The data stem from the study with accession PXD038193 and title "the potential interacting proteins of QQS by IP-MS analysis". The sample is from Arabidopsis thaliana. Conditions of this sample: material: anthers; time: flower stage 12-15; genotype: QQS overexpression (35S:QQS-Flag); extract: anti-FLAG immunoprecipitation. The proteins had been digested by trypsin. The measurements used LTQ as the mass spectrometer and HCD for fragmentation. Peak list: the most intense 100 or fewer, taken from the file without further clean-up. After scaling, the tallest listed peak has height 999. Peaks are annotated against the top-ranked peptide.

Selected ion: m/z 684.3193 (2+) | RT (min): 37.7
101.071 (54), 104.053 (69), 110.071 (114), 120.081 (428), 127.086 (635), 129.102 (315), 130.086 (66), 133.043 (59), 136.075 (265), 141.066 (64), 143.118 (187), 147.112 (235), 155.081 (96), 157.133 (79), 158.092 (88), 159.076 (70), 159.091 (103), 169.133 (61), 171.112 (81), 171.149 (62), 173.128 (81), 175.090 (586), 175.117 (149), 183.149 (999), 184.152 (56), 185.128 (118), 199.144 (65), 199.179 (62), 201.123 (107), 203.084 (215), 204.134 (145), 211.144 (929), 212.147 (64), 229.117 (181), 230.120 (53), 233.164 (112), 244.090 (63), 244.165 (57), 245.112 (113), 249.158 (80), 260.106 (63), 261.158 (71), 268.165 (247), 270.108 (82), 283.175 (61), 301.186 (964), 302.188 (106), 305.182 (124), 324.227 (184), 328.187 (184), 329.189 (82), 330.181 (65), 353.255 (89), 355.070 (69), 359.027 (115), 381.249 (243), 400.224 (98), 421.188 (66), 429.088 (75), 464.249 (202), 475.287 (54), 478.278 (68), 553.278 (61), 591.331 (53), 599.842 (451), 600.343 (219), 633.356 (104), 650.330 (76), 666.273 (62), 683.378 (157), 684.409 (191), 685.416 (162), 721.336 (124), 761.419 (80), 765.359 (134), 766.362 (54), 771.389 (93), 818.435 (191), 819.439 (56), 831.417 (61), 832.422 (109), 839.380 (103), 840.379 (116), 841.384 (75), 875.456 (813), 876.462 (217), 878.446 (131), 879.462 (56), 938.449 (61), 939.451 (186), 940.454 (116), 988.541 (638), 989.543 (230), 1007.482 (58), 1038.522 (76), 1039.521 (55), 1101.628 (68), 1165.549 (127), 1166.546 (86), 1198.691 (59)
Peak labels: 147.112 y(1) | 204.134 y(2) | 301.186 y(3) | 464.249 y(4) | 650.330 y(5) | 765.359 y(6) | 878.446 y(7) | 1007.482 y(8) | 1165.549 y(10) | 203.084 b(2) | 260.106 b(3) | 129.102 y(1)-H2O | 130.086 y(1)-NH3 | 283.175 y(3)-H2O | 175.090 a(2) | 104.053 Imm-M | 136.075 Imm-Y | 159.091 Imm-W | 302.188 y(3) 13C | 766.362 y(6) 13C | 1166.546 y(10) 13C
Proposed peptide: AMGTEIDWYPGK - confident
PTMs: none; Precursor mass error: +1.0 ppm; Intensity explained: 25%; Cleavages seen: 10 of 11; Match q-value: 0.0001; Neutral mass: 1366.624 Da